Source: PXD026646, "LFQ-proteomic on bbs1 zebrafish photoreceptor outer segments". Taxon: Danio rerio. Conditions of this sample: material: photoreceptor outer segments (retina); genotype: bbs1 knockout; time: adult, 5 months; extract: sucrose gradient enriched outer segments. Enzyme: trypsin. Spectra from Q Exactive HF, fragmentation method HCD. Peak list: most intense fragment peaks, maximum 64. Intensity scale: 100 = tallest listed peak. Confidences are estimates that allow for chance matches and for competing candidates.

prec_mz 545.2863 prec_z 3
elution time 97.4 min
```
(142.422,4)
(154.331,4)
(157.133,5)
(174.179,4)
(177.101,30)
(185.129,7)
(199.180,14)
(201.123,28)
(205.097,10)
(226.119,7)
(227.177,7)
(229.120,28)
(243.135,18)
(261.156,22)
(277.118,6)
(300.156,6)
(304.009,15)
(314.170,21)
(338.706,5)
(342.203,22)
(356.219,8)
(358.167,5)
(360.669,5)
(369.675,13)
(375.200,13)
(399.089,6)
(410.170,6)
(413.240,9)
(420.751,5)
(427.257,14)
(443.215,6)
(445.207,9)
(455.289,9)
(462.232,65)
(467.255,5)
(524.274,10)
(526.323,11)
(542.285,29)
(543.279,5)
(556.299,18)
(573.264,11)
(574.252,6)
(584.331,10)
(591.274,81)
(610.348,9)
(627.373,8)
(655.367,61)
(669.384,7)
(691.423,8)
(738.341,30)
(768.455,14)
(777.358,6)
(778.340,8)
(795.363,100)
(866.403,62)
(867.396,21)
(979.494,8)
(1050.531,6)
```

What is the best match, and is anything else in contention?
VELIEALAGFESNNK [near certain]

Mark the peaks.
y2 (261.156) | y3 (375.200) | y4 (462.232) | y5 (591.274) | y6 (738.341) | y6^2+ (369.675) | y7 (795.363) | y8 (866.403) | y9 (979.494) | y10 (1050.531) | b2 (229.120) | b3 (342.203) | b4 (455.289) | b5 (584.331) | b6 (655.367) | b7 (768.455) | y4-NH3 (445.207) | y5-H2O (573.264) | y5-NH3 (574.252) | y6-H2O^2+ (360.669) | y7-H2O (777.358) | y7-NH3 (778.340) | a2 (201.123) | a6 (627.373) | internal AL-CO (157.133) | internal GF-CO (177.101) | internal AL (185.129) | internal LI-CO (199.180) | internal GF (205.097) | internal LI (227.177) | internal EL (243.135) | internal FE (277.118) | internal IEA (314.170) | internal ELI (356.219) | internal LIEA (427.257)

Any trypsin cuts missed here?
Zero.